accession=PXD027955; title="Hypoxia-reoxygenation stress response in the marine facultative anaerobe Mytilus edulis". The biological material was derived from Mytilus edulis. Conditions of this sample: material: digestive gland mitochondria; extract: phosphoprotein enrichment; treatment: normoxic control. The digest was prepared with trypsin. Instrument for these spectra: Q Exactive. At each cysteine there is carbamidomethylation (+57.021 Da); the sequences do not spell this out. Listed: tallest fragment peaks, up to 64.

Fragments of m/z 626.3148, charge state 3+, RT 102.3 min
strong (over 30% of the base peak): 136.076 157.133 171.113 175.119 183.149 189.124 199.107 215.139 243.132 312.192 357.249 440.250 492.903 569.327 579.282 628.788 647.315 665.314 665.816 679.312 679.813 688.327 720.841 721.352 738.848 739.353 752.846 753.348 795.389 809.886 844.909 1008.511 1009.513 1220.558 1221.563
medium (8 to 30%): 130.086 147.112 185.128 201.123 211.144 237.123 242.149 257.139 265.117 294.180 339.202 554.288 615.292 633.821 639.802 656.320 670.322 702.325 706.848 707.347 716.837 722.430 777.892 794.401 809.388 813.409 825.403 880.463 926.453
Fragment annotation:
- y2+ +IG, 189.124
- b2+ +TP, 199.107
- b3+ +L, 312.192
- b4+ +Q, 440.250
- b5+ +N, 554.288
- b8+ +KED, 926.453
- b10+ +FM[+15.9949], 1220.558
- b11++ +H, 679.312
- b12++ +F, 752.846
- b13++ +L, 809.388
- b14++ +A, 844.909
- y3-H2O+, 242.149
- b3-H2O+, 294.180
- b7-NH3+, 794.401
- a2+, 171.113
- internal PLQ, 339.202
- b11++ isotope, 679.813
- b12++ isotope, 753.348
- b13++ isotope, 809.886
- b10+ isotope, 1221.563
Peptide call: TPLQNKEDFM[+15.9949]HFLAIG - 99%
Formula: C85H129N21O25S
Calculated mass: 1875.9189 Da
Error: +1.9 ppm
Bond coverage: 10 of 15
Neutral mass: 1875.923 Da
Stretches of unproven order: T1-P2, K6-D8, F9-M10, I15-G16